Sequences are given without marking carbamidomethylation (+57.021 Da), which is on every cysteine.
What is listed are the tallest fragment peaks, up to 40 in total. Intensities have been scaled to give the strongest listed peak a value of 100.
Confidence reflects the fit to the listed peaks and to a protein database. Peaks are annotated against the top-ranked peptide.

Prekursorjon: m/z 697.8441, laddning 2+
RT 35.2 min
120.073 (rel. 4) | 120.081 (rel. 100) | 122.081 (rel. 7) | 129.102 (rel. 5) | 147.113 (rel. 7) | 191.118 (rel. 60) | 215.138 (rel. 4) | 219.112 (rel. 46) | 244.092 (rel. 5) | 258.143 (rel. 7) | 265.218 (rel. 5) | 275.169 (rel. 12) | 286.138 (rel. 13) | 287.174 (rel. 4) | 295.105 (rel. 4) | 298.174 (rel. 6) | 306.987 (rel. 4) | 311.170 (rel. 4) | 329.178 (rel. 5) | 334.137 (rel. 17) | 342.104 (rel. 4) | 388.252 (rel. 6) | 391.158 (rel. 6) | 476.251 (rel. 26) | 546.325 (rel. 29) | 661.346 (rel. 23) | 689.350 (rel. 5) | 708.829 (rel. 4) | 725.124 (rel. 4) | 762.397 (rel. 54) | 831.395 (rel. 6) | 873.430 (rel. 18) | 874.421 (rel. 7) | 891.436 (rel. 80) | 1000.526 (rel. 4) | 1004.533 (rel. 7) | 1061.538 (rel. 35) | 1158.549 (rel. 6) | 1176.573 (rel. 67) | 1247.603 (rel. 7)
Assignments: F immonium 120.08 | y1-H2O 129.10 | y1 147.11 | a2 191.12 | internal TL 215.14 | b2 219.11 | internal ADG 244.09 | y2-NH3 258.14 | y2 275.17 | internal DGL 286.14 | b3 334.14 | y3 388.25 | b4 391.16 | y5 546.33 | y6 661.35 | y7 762.40 | y8-H2O 873.43 | y8-NH3 874.42 | y8 891.44 | y9 1004.53 | y10 1061.54 | y11-H2O 1158.55 | y11 1176.57 | y12 1247.60
Candidate: FADGLETDGTLQK - 0.99
Formula: C60H95N15O23
Calculated mass: 1393.6725 Da
Mass error: +0.8 ppm
Source protein: Kinetochore-associated protein DSN1 homolog (DSN1, Q9H410)
Protein positions: 178-190
Taxon: Homo sapiens
Neutral mass: 1393.674 Da

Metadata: Derived from Homo sapiens. The method of fragmentation was HCD.